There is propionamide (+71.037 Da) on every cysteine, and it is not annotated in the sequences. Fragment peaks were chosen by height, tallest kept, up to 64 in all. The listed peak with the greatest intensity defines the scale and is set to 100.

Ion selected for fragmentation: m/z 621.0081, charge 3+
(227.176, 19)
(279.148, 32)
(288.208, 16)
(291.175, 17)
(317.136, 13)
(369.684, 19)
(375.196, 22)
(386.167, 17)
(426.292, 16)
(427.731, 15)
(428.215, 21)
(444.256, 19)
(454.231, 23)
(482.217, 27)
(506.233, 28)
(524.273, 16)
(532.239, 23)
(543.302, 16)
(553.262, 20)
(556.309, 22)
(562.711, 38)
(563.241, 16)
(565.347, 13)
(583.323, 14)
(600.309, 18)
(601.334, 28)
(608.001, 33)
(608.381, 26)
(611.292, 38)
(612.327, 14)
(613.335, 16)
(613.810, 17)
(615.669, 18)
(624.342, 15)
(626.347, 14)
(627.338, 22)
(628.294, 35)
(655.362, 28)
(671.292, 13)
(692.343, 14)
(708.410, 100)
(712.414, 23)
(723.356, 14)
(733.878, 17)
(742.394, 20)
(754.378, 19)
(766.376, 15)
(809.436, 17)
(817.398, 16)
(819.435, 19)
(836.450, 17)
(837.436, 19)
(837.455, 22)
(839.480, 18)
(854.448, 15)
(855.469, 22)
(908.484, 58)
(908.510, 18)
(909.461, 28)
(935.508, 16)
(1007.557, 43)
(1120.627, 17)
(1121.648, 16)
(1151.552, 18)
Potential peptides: {"EAADQLLIVAEGSYLIR": "90%"}
Modifications: none
Chemical formula: C83H137N21O27
Matched intensity: 30%
Bonds covered: 7 of 16
Source protein: N-chimaerin (CHN1, P15882)
Location: 57-73
Residues the ladder does not order: E1-L6, G12-L15, I16-R17
Peak assignments: y2+ = 288.208, int AADQ = 386.167, int ADQL = 428.215, b6+ = 628.294, y6+ = 708.410, b7-H2O+ = 723.356, y7-H2O+ = 819.435, b8-H2O+ = 836.450, b8-NH3+ = 837.436, y7+ = 837.455, b8+ = 854.448, y8+ = 908.484, b9-H2O+ = 935.508, y9+ = 1007.557, y10+ = 1120.627

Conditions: Sample: Homo sapiens. Experimental condition: material: cerebral cortex; clinical group: chronic traumatic encephalopathy; extract: sarkosyl-insoluble fraction. Protease for the digest: trypsin. The mass spectrometer was timsTOF Pro.